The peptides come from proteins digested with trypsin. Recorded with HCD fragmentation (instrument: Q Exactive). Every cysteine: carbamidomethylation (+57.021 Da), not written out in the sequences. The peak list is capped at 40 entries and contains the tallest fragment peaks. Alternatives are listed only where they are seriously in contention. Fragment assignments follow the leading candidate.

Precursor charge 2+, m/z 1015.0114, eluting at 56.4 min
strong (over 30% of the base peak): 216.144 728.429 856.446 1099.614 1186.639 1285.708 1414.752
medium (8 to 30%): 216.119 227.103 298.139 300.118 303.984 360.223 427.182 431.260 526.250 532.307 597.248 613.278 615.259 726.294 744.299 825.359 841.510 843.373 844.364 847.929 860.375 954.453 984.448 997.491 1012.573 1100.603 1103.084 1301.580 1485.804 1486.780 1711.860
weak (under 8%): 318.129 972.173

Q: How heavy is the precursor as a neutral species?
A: 2028.008 Da, from (m/z − 1.00728) × 2.

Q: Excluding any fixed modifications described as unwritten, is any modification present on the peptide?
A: The answer is no.

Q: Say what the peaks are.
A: 360.22 is y3 +NVK; 431.26 is y4 +A; 532.31 is y5 +T; 728.43 is y7 +PV; 841.51 is y8 +L; 1012.57 is y10 +GN; 1099.61 is y11 +S; 1186.64 is y12 +S; 1285.71 is y13 +V; 1414.75 is y14 +E; 1485.80 is y15 +A; 1711.86 is y17 +PE; 856.45 is y17++; 318.13 is b3 +TSE; 615.26 is b6 +PEA; 744.30 is b7 +E; 843.37 is b8 +V; 1301.58 is b13; 847.93 is y17-NH3++; 300.12 is b3-H2O; 597.25 is b6-H2O; 726.29 is b7-H2O; 825.36 is b8-H2O; 227.10 is internal EP; 298.14 is internal PEA; 427.18 is internal EPEA; 526.25 is internal PEAEV; 613.28 is internal PEAEVS

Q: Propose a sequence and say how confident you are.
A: TSEPEAEVSSGNLPVTANVK
P(correct): 0.99

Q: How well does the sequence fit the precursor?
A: That is an error of +3.5 ppm, since the calculated m/z is 1015.0078.

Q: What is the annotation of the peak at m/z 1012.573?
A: The ion at m/z 1012.573 is y10, corresponding to the last 10 residues (GNLPVTANVK), charge 1+.

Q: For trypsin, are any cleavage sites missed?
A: There are none.

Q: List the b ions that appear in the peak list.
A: b3, b6, b7, b8 and b13.